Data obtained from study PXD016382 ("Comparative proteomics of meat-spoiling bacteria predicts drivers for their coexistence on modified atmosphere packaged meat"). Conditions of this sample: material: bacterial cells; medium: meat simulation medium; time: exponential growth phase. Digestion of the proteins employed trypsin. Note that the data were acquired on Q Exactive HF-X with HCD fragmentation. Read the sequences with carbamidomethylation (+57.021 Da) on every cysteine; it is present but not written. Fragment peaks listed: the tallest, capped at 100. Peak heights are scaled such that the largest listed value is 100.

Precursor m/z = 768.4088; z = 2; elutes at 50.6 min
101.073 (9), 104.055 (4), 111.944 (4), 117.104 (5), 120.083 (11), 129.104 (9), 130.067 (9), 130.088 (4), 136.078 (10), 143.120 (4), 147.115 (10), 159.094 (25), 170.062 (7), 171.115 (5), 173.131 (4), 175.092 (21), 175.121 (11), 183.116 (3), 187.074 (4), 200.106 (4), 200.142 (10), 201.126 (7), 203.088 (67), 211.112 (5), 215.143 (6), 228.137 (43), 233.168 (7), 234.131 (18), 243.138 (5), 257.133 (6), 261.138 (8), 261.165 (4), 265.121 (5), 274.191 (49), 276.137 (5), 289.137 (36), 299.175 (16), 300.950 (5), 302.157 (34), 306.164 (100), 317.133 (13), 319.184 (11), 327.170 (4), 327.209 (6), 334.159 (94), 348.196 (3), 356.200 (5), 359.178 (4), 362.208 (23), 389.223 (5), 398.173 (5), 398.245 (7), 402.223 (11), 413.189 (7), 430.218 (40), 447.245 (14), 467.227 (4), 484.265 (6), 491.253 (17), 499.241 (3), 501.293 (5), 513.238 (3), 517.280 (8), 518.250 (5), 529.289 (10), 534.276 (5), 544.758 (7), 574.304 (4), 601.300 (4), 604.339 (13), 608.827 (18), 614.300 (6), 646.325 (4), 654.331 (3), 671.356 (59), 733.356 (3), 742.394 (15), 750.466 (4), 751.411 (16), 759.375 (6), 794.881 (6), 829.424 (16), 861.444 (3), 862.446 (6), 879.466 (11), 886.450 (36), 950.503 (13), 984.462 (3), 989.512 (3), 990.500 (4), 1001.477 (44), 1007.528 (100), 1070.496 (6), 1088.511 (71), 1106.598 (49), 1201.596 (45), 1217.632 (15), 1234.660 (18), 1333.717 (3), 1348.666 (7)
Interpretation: MAVQVGAQFLESQK, high, 99%
PTMs: none; Calculated mass: 1534.7814 Da; Precursor mass error: +14.1 ppm; Bonds covered: 11 of 13; Taxon: Carnobacterium maltaromaticum; Order taken from the database: M1-A2, S12-Q13
Assigned peaks: y1 at 147.115, y3 at 362.208, y4 at 491.253, y5 at 604.339, y6 at 751.411, y7 at 879.466, y8 at 950.503, y9 at 1007.528, y10 at 1106.598, y11 at 1234.660, y12 at 1333.717, b2 at 203.088, b3 at 302.157, b4 at 430.218, b5 at 529.289, y1-H2O at 129.104, y1-NH3 at 130.088, y7-NH3 at 862.446, y9-H2O at 989.512, y9-NH3 at 990.500, y11-NH3 at 1217.632, y11-H2O^2+ at 608.827, b4-NH3 at 413.189, a2 at 175.092, a4 at 402.223, a5 at 501.293, internal VGA at 228.137, internal AVQ at 299.175, internal VQV at 327.209, internal QVGA at 356.200, internal QFL at 389.223, internal AVQV at 398.245, Imm-Q at 101.073, Imm-M at 104.055, Imm-F at 120.083